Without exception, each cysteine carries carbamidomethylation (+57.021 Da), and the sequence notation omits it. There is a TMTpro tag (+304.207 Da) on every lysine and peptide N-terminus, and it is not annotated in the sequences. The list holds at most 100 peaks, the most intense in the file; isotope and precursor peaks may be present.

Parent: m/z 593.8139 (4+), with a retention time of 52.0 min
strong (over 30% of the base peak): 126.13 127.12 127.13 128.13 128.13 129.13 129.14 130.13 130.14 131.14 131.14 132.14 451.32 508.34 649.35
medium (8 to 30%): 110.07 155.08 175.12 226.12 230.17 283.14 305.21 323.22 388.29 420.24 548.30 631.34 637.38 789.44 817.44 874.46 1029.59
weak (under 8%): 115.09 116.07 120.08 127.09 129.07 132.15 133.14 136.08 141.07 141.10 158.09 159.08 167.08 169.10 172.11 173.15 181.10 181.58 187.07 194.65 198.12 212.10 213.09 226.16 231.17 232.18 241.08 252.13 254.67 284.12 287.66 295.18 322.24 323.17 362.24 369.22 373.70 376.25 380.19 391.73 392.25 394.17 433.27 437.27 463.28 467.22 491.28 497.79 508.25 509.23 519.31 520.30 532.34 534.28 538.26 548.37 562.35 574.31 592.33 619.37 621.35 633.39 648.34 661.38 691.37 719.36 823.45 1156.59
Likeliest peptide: GETGPAGPQGAPGPAGEEGK
Estimated probability: 99%
Error: -0.0 ppm | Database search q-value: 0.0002 | Protein: Collagen alpha-1(II) chain (Col2a1, P28481) | Taxon: Mus musculus | Observed mass: 2371.226 Da | Residues whose order the peaks leave open: T3-G4, P5-A6, P8-G10, A11-A15, G16-E17
Explained peaks: 126.13: reporter ion | 127.12: reporter ion | 127.13: reporter ion | 128.13: reporter ion | 128.13: reporter ion | 129.13: reporter ion | 129.14: reporter ion | 130.13: reporter ion | 130.14: reporter ion | 131.14: reporter ion | 131.14: reporter ion | 132.14: reporter ion | 132.15: reporter ion | 133.14: reporter ion | 226.12: internal GPA | 226.16: y1++ | 252.13: internal PGP | 254.67: y2++ | 283.14: internal GPQ | 305.21: intact tag | 323.17: internal PAGP | 362.24: b1 | 380.19: internal PGPAG | 451.32: y1 | 463.28: a2 | 491.28: b2 | 508.25: internal PAGPQG | 508.34: y2 | 509.23: internal PGPAGE | 574.31: b3-H2O | 619.37: y3-H2O | 621.35: a4 | 631.34: b4-H2O | 637.38: y3 | 649.35: b4 | 789.44: a6 | 817.44: b6 | 823.45: y5 | 874.46: b7 | 1156.59: b10

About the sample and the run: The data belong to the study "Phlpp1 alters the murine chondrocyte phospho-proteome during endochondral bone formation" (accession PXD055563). Source organism: Mus musculus. Conditions of this sample: material: chondrocytes; extract: total protein (unenriched); fraction: 03. Proteins were subjected to digestion with trypsin. Measured on Orbitrap Fusion Lumos.